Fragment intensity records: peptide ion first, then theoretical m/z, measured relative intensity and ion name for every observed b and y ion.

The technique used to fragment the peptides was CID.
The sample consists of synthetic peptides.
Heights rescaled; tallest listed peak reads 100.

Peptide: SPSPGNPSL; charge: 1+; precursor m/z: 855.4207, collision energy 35
316.187 | 8 = y3; 430.230 | 4 = y4; 487.251 | 2 = y5; 540.241 | 38 = b6;
584.304 | 100 = y6; 637.294 | 3 = b7; 671.336 | 49 = y7; 724.326 | 6 = b8;
768.389 | 2 = y8

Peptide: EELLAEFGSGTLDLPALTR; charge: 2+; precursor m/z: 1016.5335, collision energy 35
372.177 | 3 = b3; 389.251 | 4 = y3; 460.288 | 2 = y4; 485.261 | 3 = b4;
528.806 | 2 = y10++; 556.298 | 4 = b5; 557.341 | 100 = y5; 572.322 | 2 = y11++;
670.425 | 33 = y6; 674.367 | 1 = y13++; 685.340 | 10 = b6; 738.888 | 1 = y14++;
774.407 | 1 = y15++; 785.452 | 34 = y7; 830.949 | 5 = y16++; 832.409 | 15 = b7;
887.491 | 4 = y17++; 889.430 | 7 = b8; 898.536 | 19 = y8; 976.462 | 13 = b9;
999.583 | 18 = y9; 1033.484 | 2 = b10; 1056.605 | 30 = y10; 1134.531 | 8 = b11;
1143.637 | 19 = y11; 1200.658 | 47 = y12; 1247.615 | 7 = b12; 1347.727 | 33 = y13;
1362.642 | 13 = b13; 1475.726 | 31 = b14; 1476.769 | 44 = y14; 1547.806 | 11 = y15;
1643.816 | 2 = b16; 1660.891 | 1 = y16; 1756.900 | 3 = b17; 1857.948 | 2 = b18

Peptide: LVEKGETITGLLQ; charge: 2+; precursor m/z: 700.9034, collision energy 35
213.160 | 2 = b2; 260.160 | 29 = y2; 342.202 | 4 = b3; 373.245 | 2 = y3;
430.266 | 13 = y4; 470.297 | 4 = b4; 486.274 | 3 = b9++; 514.785 | 10 = b10++;
527.319 | 3 = b5; 530.306 | 2 = y10++; 531.314 | 66 = y5; 571.327 | 44 = b11++;
594.827 | 16 = y11++; 627.869 | 54 = b12++; 644.398 | 19 = y6; 656.361 | 31 = b6;
745.445 | 17 = y7; 757.409 | 16 = b7; 870.493 | 91 = b8; 874.488 | 3 = y8;
931.509 | 10 = y9; 971.541 | 37 = b9; 1028.562 | 17 = b10; 1059.604 | 6 = y10;
1141.646 | 94 = b11; 1188.647 | 12 = y11; 1254.730 | 100 = b12

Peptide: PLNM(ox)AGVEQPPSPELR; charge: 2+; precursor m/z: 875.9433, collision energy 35
288.203 | 3 = y2; 325.187 | 3 = b3; 417.246 | 2 = y3; 462.251 | 3 = y8++;
472.222 | 5 = b4; 514.298 | 10 = y4; 526.772 | 2 = y9++; 543.260 | 8 = b5;
600.281 | 5 = b6; 601.330 | 5 = y5; 640.336 | 3 = y12++; 698.383 | 18 = y6;
699.349 | 12 = b7; 770.875 | 9 = y14++; 795.436 | 100 = y7; 827.417 | 8 = y15++;
828.392 | 12 = b8; 923.495 | 15 = y8; 956.451 | 32 = b9; 1052.537 | 23 = y9;
1053.503 | 14 = b10; 1150.556 | 2 = b11; 1151.605 | 5 = y10; 1208.627 | 14 = y11;
1237.588 | 7 = b12; 1279.664 | 9 = y12; 1426.699 | 4 = y13; 1463.683 | 2 = b14;
1540.742 | 2 = y14; 1576.768 | 4 = b15

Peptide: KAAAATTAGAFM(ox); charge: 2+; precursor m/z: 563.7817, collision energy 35
166.053 | 12 = y1; 200.139 | 1 = b2; 257.653 | 1 = b6++; 271.176 | 4 = b3;
308.177 | 4 = b7++; 313.122 | 66 = y2; 342.214 | 10 = b4; 343.695 | 2 = b8++;
372.206 | 2 = b9++; 384.159 | 8 = y3; 407.725 | 3 = b10++; 413.251 | 32 = b5;
441.180 | 30 = y4; 481.259 | 10 = b11++; 512.217 | 21 = y5; 514.298 | 25 = b6;
613.265 | 29 = y6; 615.346 | 19 = b7; 686.383 | 38 = b8; 714.313 | 37 = y7;
743.405 | 14 = b9; 785.350 | 14 = y8; 814.442 | 100 = b10; 856.387 | 9 = y9;
927.424 | 5 = y10; 961.510 | 97 = b11; 998.461 | 4 = y11

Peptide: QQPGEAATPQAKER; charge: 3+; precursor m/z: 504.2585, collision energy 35
257.124 | 5 = b2; 364.706 | 8 = y6++; 415.230 | 3 = y7++; 450.749 | 8 = y8++;
486.267 | 17 = y9++; 579.299 | 3 = y11++; 627.826 | 100 = y12++; 728.405 | 3 = y6

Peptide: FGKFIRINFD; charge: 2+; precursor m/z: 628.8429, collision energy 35
205.097 | 2 = b2; 281.113 | 12 = y2; 333.192 | 12 = b3; 375.227 | 7 = b6++;
389.216 | 5 = y6++; 395.156 | 5 = y3; 431.769 | 2 = b7++; 462.751 | 5 = y7++;
480.261 | 42 = b4; 488.790 | 33 = b8++; 508.240 | 7 = y4; 526.798 | 77 = y8++;
555.309 | 49 = y9++; 562.324 | 56 = b9++; 593.345 | 30 = b5; 664.341 | 44 = y5;
749.446 | 26 = b6; 777.425 | 65 = y6; 862.530 | 21 = b7; 924.494 | 100 = y7;
976.573 | 19 = b8; 1052.589 | 5 = y8; 1109.610 | 2 = y9

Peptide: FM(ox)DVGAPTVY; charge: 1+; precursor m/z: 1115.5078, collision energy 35
410.138 | 3 = b3; 479.250 | 40 = y4; 509.206 | 4 = b4; 550.287 | 5 = y5;
607.309 | 7 = y6; 637.265 | 44 = b6; 706.377 | 4 = y7; 734.318 | 2 = b7;
821.404 | 4 = y8; 835.365 | 14 = b8; 934.434 | 100 = b9

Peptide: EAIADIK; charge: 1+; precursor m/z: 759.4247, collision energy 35
260.197 | 44 = y2; 314.171 | 18 = b3; 375.224 | 21 = y3; 385.208 | 10 = b4;
446.261 | 26 = y4; 500.235 | 100 = b5; 559.345 | 23 = y5; 613.319 | 43 = b6;
630.382 | 15 = y6

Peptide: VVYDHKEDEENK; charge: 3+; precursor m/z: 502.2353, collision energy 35
199.144 | 6 = b2; 261.156 | 2 = y2; 436.219 | 5 = b7++; 446.206 | 1 = y7++;
493.733 | 1 = b8++; 514.736 | 8 = y8++; 519.241 | 2 = y4; 572.249 | 2 = y9++;
614.293 | 2 = b5; 622.775 | 2 = b10++; 653.781 | 100 = y10++; 703.315 | 15 = y11++;
763.310 | 1 = y6